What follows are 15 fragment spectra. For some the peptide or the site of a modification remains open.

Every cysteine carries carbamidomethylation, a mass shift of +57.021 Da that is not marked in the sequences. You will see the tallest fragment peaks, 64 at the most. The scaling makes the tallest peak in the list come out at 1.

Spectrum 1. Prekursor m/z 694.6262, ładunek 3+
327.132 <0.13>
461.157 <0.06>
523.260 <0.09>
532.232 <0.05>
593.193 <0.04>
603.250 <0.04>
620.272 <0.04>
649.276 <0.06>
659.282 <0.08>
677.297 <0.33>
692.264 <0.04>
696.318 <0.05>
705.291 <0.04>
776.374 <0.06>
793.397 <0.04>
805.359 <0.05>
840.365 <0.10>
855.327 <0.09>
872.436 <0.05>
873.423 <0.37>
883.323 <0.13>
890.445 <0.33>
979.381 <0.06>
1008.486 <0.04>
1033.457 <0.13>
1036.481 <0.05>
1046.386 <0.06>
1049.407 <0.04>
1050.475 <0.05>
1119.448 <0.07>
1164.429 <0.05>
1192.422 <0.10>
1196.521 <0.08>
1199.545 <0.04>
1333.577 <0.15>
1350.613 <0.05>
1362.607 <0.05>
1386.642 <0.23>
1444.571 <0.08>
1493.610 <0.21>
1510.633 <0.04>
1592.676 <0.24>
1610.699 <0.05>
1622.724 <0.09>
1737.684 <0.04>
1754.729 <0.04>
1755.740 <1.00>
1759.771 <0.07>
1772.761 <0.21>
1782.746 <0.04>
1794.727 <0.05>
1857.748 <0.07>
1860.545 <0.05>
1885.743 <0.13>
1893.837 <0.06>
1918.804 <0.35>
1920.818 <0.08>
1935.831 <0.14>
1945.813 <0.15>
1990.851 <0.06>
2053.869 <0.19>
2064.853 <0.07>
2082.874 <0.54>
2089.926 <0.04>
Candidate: none found
Measured neutral mass: 2080.857 Da

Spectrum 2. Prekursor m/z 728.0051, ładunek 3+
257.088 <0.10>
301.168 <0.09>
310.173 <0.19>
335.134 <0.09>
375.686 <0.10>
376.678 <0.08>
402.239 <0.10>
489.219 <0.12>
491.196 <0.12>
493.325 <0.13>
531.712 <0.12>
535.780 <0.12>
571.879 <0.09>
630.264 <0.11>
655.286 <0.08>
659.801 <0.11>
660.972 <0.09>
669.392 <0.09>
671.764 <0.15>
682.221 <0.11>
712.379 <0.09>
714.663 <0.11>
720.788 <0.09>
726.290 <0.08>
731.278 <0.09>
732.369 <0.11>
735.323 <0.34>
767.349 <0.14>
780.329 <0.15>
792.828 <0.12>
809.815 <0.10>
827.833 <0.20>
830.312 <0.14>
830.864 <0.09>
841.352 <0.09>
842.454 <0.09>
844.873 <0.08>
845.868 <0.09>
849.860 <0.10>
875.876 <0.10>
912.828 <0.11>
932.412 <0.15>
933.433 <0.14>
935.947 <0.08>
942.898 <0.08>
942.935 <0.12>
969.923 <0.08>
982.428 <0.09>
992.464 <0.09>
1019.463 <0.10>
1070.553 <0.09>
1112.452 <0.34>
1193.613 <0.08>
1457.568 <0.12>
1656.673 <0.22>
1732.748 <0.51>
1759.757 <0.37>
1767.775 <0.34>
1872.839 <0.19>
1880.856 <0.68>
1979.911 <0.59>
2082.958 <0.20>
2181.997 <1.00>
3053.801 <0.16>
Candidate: TTVLLADMNDFGTVNEIYK with a calcium ion in place of two protons (+37.947 Da); the site is not settled - unlikely, 30%; alternatively other - likely, 70%
Measured neutral mass: 2180.993 Da
Assigned peaks: precursor at 2182.00, y16 at 1880.86, y17 at 1979.91, b16 at 1759.76, b10 at 1112.45, y15 at 1767.78, y14^2 at 827.83, b17 at 1872.84, y2 at 310.17, y16-NH3^2 at 932.41, y9^2 at 535.78, y15-NH3^2 at 875.88, y9 at 1070.55

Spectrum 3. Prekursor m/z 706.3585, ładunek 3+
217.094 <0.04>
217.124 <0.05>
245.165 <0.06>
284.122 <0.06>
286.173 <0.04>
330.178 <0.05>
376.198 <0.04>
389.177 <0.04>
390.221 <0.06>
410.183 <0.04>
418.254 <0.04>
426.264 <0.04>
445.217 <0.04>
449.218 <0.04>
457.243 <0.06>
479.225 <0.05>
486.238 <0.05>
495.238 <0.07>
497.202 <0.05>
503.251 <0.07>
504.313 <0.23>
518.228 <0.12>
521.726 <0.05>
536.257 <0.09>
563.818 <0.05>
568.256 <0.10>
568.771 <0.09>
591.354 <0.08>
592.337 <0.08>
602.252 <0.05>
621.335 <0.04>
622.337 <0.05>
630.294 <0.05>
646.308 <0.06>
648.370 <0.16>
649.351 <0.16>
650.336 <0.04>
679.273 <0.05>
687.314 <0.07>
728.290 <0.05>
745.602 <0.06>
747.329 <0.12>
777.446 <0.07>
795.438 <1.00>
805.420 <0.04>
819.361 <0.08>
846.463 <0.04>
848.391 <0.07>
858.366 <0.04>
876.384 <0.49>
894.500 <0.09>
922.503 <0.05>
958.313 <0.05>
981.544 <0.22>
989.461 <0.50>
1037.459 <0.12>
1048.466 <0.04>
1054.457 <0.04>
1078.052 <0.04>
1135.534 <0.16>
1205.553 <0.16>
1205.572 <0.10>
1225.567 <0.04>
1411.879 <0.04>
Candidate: AVIGDHGD(-18.01)EIFSVFGSPFLK - possible, 50%; alternatively AVIGD(-18.01)HGDEIFSVFGSPFLK - unlikely, 30%; alternatively other - unlikely, 20%
Measured neutral mass: 2116.054 Da
Assigned peaks for the first candidate: y7 at 795.44, b10 at 989.46, b9 at 876.38, y4 at 504.31, y9 at 981.54, y6 at 648.37, b12-H2O at 1205.55, b8 at 747.33, b11^2 at 568.77, y8 at 894.50, y5 at 591.35, a9 at 848.39, b10^2 at 495.24, b10-H2O^2 at 486.24, b7 at 650.34, b9-H2O at 858.37

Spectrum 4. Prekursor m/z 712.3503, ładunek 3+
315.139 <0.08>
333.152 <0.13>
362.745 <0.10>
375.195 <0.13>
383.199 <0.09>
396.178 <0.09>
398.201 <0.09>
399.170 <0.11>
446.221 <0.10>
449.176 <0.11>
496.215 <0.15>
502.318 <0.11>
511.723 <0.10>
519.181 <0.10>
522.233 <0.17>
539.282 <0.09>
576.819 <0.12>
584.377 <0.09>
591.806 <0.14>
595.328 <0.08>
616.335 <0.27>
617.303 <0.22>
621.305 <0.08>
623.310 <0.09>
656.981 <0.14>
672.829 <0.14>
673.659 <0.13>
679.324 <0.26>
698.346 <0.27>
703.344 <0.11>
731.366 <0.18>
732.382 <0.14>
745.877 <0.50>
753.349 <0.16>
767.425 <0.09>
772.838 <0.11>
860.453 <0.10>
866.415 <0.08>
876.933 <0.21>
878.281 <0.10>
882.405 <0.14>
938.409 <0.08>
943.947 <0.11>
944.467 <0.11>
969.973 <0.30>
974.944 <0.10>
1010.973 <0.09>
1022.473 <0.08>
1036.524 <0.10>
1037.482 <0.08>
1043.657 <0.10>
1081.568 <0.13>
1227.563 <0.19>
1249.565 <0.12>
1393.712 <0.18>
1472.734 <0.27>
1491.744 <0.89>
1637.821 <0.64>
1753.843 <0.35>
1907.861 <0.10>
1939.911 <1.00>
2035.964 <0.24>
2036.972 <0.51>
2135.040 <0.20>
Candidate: VPWDFPPDTTLLDLQNNK, carrying a sodium ion in place of a proton (+21.982 Da) at an undetermined site - probable, 90%
Source protein: Decorin (Dcn, P28654) | Measured neutral mass: 2134.029 Da
Assigned peaks: y14 at 1637.82, y17 13C at 2036.97, y13^2 at 745.88, y16^2 at 969.97, y5 at 616.34, y13-H2O at 1472.73, y17 at 2035.96, y15^2 at 876.93, precursor at 2135.04, y12 at 1393.71, y6 at 731.37, y3 at 375.20

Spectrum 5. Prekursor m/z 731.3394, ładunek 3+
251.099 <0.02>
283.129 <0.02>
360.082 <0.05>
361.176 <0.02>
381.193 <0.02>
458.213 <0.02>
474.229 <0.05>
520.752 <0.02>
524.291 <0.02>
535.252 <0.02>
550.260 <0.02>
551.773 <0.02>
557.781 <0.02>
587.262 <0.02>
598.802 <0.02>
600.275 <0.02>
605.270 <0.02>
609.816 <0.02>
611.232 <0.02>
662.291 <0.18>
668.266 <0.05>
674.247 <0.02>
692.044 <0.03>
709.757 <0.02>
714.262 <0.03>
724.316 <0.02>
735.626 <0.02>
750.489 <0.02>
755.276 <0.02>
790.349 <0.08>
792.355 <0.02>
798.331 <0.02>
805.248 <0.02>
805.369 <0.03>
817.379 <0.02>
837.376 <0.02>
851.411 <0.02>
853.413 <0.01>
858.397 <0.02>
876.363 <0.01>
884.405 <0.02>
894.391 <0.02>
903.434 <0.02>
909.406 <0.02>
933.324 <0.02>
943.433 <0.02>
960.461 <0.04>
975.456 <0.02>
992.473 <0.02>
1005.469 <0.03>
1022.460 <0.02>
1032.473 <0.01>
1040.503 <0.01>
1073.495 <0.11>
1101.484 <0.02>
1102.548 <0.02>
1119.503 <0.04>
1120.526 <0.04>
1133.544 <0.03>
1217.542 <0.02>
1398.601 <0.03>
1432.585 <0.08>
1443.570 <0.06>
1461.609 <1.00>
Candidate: GPAGPP(+15.99)GPP(+15.99)GASGSP(+15.99)GLQGMP(+15.99)GER - possible, 60%; alternatively other - possible, 40%
Measured neutral mass: 2190.996 Da
Assigned peaks: y6 at 662.29, y10 at 1073.50, y7 at 790.35, y4 at 474.23, b14 at 1119.50, y9 at 960.46, y8 at 903.43, b14-H2O at 1101.48, PP(+15.99)GPP(+15.99)G internal at 535.25, y9-NH3 at 943.43, y5-H2O at 587.26, b12 at 975.46, b7 at 550.26, b10 at 817.38, y12-H2O^2 at 600.28, y12 at 1217.54, y5 at 605.27, b13 at 1032.47

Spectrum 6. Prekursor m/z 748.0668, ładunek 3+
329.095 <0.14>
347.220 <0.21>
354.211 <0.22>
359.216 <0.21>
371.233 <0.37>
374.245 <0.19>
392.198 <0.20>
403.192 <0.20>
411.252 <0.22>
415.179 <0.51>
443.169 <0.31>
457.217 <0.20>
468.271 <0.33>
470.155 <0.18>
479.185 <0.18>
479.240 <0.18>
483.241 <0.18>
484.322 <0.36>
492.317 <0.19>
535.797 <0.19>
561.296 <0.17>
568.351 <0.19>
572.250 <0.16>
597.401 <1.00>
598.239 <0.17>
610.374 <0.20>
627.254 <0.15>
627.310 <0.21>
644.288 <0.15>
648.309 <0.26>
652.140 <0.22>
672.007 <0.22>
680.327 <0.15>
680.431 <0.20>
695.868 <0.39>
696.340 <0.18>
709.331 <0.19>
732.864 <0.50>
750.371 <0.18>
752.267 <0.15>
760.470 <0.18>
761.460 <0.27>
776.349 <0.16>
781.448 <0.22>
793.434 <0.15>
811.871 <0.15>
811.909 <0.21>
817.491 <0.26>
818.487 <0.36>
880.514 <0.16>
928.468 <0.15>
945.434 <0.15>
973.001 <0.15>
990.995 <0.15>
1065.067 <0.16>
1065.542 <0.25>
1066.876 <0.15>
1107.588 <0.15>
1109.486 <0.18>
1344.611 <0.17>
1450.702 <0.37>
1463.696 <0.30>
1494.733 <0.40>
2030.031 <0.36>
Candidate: IVPSIIGVNN(+0.98)QECGYILPVR - possible, 40%; alternatively IVPSIIGVN(+0.98)NQECGYILPVR - unlikely, 35%; alternatively IVPSIIGVNNQ(+0.98)ECGYILPVR - unlikely, 10%
Source protein: Carboxylesterase 5A (Ces5a, Q6AW46) | Measured neutral mass: 2241.179 Da
Assigned peaks for the first candidate: y5 at 597.40, y18 at 2030.03, y4 at 484.32, y12 at 1463.70, y7 at 817.49, y3-NH3 at 354.21, b7 at 680.43, b5-H2O at 492.32, y6 at 760.47

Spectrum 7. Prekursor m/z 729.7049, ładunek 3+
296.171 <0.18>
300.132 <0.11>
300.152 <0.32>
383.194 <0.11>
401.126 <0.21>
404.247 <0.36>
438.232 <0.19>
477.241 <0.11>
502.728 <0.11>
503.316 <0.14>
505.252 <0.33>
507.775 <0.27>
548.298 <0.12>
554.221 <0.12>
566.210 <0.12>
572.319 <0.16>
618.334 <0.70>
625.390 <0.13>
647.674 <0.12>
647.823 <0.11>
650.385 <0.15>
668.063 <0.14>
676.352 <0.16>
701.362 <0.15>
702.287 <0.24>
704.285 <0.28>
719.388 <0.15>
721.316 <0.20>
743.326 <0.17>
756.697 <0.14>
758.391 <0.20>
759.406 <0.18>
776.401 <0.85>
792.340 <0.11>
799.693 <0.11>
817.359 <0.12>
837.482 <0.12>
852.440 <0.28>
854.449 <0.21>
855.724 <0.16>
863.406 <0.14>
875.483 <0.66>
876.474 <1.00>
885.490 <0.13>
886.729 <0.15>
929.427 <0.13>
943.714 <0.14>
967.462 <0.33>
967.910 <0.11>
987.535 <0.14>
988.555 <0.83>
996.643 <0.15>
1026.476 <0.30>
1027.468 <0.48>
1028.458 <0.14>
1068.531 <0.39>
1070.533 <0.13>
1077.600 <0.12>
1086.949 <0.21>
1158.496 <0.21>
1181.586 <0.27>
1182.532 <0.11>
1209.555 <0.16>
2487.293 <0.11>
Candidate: (+26.02)-NLHNITGVLMTDSDFVSAVK - likely, 80%; alternatively other - unlikely, 20%
Measured neutral mass: 2186.093 Da
Assigned peaks: b7 at 776.40, b9 at 988.56, b5 at 618.33, b8 at 875.48, y10 at 1068.53, y4 at 404.25, b4 at 505.25, y9 at 967.46, y8 at 852.44, b7-H2O at 758.39, b8^2 at 438.23, y6 at 650.39, b6-H2O at 701.36, b6 at 719.39, y5 at 503.32, y11-NH3 at 1182.53, y12-H2O^2 at 647.82

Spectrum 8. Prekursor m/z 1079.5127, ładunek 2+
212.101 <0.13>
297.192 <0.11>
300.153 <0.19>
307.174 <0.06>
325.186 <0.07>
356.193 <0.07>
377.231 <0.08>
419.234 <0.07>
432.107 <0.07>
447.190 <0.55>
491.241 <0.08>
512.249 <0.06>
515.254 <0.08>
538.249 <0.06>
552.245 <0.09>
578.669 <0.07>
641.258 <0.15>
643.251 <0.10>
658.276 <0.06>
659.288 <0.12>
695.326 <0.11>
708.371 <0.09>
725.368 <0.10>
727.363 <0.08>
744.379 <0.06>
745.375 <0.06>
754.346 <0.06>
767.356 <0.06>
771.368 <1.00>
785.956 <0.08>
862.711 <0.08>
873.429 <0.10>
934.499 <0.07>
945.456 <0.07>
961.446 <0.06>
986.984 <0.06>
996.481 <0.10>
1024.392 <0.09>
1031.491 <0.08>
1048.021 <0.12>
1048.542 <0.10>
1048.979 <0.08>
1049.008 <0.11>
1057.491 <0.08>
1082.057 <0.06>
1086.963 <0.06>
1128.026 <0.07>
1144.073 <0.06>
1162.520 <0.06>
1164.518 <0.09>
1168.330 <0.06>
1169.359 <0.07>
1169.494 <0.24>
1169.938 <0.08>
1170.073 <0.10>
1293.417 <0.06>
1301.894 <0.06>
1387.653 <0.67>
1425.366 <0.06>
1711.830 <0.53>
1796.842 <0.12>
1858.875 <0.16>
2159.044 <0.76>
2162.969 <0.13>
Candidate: GEIM(+15.99)PNIPQMSAFW(+31.99)YAVR - unlikely, 35%; alternatively other - likely, 65%
Measured neutral mass: 2157.011 Da
Assigned peaks: b7 at 771.37, y11 at 1387.65, b4 at 447.19, y14 at 1711.83, b3 at 300.15, y15 at 1858.88, b6-NH3 at 641.26, PN internal at 212.10, y6 at 873.43, b9 at 996.48, W(+31.99)YAV internal at 552.25, y8 at 1031.49, PNI internal at 325.19, b7-NH3 at 754.35, b6 at 658.28, y9 at 1162.52

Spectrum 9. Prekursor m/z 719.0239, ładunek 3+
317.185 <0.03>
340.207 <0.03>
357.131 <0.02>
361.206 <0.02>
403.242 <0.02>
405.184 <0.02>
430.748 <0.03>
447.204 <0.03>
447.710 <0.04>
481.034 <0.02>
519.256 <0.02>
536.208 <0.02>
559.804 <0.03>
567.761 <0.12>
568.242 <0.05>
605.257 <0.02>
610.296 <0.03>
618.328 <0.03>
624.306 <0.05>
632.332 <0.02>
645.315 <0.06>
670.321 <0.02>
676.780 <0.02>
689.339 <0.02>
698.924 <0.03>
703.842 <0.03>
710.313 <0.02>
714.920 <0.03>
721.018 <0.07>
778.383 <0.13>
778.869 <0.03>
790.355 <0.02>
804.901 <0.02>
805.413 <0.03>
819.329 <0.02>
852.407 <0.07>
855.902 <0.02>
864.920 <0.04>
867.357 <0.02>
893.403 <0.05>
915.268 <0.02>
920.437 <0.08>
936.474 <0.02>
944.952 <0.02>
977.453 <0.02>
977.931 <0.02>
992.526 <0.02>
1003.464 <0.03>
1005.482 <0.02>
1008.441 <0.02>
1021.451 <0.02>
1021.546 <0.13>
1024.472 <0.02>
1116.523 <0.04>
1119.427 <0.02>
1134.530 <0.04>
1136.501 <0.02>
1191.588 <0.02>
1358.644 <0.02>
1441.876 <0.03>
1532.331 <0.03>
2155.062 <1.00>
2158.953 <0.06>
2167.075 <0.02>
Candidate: GPLGKP(+15.99)GLPGMP(+15.99)GADGPP(+15.99)GHP(+15.99)GK - unlikely, 35%; alternatively other - likely, 65%
Measured neutral mass: 2154.050 Da
Assigned peaks: y8 at 778.38, b11 at 1021.55, y12^2 at 567.76, y6 at 624.31, y9 at 893.40, y12-H2O at 1116.52, y12 at 1134.53, y9^2 13C at 447.71, y9^2 at 447.20, y3 at 317.19, y11-H2O at 1003.46, b15^2 at 689.34, y15^2 at 710.31, y11 at 1021.45, PP(+15.99)GH internal at 405.18, b13 at 1191.59

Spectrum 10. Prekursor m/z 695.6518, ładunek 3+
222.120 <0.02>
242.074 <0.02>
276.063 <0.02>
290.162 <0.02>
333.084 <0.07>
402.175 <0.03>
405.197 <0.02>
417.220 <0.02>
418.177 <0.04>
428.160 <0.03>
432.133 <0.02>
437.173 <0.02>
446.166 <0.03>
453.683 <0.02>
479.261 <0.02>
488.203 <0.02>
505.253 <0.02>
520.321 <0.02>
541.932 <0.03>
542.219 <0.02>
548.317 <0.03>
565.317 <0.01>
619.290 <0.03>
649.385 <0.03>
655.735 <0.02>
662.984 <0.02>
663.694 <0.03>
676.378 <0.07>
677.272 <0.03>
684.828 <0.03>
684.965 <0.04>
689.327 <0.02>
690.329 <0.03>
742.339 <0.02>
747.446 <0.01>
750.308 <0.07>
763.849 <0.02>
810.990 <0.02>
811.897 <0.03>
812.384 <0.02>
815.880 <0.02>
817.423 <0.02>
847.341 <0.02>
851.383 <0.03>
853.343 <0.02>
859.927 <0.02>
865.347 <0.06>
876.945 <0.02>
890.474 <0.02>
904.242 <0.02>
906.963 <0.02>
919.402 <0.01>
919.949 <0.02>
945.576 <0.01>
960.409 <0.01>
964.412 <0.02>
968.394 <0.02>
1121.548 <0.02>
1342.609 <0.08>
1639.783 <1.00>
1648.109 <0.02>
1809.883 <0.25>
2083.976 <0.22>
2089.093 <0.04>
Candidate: DCGIPLSHLQVDGGMTNN(+0.98)R - likely, 65%; alternatively DCGIPLSHLQVDGGMTN(+0.98)NR - unlikely, 20%; alternatively other - unlikely, 15%
Source protein: Glycerol kinase 2 (Gk2, Q9WU65) | Measured neutral mass: 2083.934 Da
Assigned peaks for the first candidate: y15 at 1639.78, y17 at 1809.88, y12 at 1342.61, y7 at 750.31, PLSHLQ internal at 676.38, b3 at 333.08, y8 at 865.35, b4 at 446.17, PLSHL internal at 548.32, b4-H2O at 428.16, y9 at 964.41, b10 at 1121.55, y4-NH3 at 488.20, y16^2 at 876.95, y8-H2O at 847.34, b2 at 276.06

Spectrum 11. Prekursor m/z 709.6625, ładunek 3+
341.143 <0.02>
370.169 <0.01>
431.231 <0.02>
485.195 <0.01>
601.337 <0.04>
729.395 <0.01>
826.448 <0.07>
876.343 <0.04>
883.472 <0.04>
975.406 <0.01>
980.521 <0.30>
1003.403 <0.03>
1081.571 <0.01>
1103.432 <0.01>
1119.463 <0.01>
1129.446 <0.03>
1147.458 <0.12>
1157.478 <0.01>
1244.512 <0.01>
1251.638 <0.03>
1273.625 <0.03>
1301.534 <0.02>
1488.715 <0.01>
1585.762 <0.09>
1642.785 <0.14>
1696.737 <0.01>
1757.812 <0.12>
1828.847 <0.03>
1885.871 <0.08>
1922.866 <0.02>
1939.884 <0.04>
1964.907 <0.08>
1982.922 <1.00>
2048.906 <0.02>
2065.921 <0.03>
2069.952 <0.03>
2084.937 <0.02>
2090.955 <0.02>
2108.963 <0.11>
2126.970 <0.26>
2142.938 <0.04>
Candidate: none found
Measured neutral mass: 2125.966 Da

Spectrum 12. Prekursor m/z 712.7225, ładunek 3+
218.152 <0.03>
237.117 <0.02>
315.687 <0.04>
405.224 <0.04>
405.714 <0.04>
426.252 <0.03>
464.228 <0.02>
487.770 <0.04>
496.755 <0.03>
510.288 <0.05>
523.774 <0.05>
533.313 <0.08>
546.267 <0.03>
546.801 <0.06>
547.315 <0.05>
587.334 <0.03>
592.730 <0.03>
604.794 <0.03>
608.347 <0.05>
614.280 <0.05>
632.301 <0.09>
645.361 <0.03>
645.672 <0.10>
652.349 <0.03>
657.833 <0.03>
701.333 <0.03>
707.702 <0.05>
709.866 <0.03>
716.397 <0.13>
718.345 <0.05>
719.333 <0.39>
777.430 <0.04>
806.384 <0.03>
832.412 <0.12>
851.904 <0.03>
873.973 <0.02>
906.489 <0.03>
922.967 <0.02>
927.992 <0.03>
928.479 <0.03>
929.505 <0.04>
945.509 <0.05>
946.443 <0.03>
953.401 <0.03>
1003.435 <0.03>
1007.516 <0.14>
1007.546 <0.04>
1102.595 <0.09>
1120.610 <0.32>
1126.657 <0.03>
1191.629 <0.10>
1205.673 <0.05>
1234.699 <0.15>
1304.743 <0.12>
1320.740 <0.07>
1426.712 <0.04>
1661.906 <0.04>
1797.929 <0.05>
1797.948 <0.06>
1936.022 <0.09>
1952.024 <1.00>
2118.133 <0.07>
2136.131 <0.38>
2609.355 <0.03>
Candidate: ALPGHLKPFETLLSQNQ(+0.98)GGK - unlikely, 25%; alternatively ALPGHLKPFETLLSQN(+0.98)QGGK - unlikely, 20%; alternatively ALPGHLKPFETLLSQ(+0.98)NQGGK - unlikely, 10%; alternatively other - possible, 45%
Measured neutral mass: 2135.146 Da
Assigned peaks for the first candidate: y18 at 1952.02, y7 at 719.33, b12 at 1304.74, y8 at 832.41, b11 at 1191.63, y6 at 632.30, y16 at 1797.95, y10^2 at 523.77, y9 at 945.51, b17-H2O^2 at 929.51, LPGH internal at 405.22, y9-NH3 at 928.48, y17^2 at 927.99, y7-H2O at 701.33, b11-H2O^2 at 587.33, b16^2 at 873.97

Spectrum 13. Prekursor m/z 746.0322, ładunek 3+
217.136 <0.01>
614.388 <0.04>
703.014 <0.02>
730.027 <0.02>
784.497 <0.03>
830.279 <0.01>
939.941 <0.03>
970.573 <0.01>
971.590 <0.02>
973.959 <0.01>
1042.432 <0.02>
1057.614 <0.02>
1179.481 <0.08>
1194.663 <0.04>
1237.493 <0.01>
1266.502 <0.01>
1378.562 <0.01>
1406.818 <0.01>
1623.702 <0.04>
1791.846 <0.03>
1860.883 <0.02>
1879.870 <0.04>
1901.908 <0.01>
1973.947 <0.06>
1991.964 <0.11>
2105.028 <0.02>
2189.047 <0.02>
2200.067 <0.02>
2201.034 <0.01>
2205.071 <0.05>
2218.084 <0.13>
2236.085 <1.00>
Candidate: M(+15.99)LISSEDVLHSWAVPSLGLK plus a calcium ion in place of two protons (+37.947 Da), site not determined - possible, 40%; alternatively other - possible, 60%
Measured neutral mass: 2235.075 Da
Assigned peaks: b10 at 1179.48, y11 at 1194.66, y6 at 614.39, y8 at 784.50, b9 at 1042.43, y10 at 1057.61, y9 at 970.57, b7 at 830.28, b17-H2O at 1901.91, y13 at 1406.82

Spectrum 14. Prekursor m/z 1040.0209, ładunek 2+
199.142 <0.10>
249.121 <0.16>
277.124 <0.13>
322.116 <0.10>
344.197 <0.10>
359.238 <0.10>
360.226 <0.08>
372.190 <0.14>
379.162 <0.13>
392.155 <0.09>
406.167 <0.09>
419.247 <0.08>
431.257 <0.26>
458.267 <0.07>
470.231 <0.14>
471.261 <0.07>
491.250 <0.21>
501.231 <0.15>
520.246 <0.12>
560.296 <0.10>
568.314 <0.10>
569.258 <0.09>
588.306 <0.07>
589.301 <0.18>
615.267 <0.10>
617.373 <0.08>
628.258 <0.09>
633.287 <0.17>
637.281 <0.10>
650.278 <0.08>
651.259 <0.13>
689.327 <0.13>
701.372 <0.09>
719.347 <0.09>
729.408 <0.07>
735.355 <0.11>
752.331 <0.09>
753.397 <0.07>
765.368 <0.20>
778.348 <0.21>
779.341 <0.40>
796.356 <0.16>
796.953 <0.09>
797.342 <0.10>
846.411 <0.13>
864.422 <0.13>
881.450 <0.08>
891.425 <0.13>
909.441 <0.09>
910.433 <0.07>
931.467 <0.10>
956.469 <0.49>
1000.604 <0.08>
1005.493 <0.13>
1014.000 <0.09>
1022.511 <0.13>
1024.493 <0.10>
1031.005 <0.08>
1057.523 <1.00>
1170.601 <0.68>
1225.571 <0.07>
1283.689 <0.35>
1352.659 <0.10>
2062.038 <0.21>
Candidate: EFLENYLLTD(-18.01)EGLEAVNK - unlikely, 20%; alternatively EFLENYLLTDE(-18.01)GLEAVNK - unlikely, 15%; alternatively other - likely, 65%
Measured neutral mass: 2078.027 Da
Assigned peaks for the first candidate: y10 at 1057.52, y11 at 1170.60, y9 at 956.47, y12 at 1283.69, y4 at 431.26, b6-H2O at 778.35, b5 at 633.29, b6 at 796.36, a2 at 249.12, b4-H2O at 501.23, y9-NH3^2 at 470.23, b3-H2O at 372.19, b8-NH3 at 1005.49, b7-H2O at 891.43, b8 at 1022.51, b5-H2O at 615.27, y5 at 560.30, b7 at 909.44, y3 at 360.23, precursor-H2O^2 at 1031.01

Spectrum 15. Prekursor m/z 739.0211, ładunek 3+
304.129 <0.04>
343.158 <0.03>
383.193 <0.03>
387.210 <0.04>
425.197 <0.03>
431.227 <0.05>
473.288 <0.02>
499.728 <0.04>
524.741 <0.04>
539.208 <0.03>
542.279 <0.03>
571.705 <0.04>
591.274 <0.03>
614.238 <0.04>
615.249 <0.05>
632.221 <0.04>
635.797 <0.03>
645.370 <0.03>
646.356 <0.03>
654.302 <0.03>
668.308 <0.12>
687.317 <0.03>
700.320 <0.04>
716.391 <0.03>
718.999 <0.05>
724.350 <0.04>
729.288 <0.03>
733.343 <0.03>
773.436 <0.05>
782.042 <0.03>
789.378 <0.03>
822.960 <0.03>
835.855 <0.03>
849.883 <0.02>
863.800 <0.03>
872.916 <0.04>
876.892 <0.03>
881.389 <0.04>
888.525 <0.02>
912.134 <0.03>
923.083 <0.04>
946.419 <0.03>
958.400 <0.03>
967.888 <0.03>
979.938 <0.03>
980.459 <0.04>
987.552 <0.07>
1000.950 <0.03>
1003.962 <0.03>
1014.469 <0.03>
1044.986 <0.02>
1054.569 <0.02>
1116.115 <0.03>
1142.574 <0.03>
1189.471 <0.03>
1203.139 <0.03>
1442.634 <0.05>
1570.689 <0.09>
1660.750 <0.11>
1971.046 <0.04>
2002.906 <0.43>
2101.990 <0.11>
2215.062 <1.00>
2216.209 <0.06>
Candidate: no reliable match
Measured neutral mass: 2214.041 Da

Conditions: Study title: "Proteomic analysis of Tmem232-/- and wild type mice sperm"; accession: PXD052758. In terms of species, the sample is from Mus musculus. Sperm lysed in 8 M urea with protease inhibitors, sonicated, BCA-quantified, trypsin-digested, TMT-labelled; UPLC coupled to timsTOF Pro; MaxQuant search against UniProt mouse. Digestion was done with trypsin. The measurements were made on timsTOF Pro. Note that fragments of known charge are reported as if singly charged.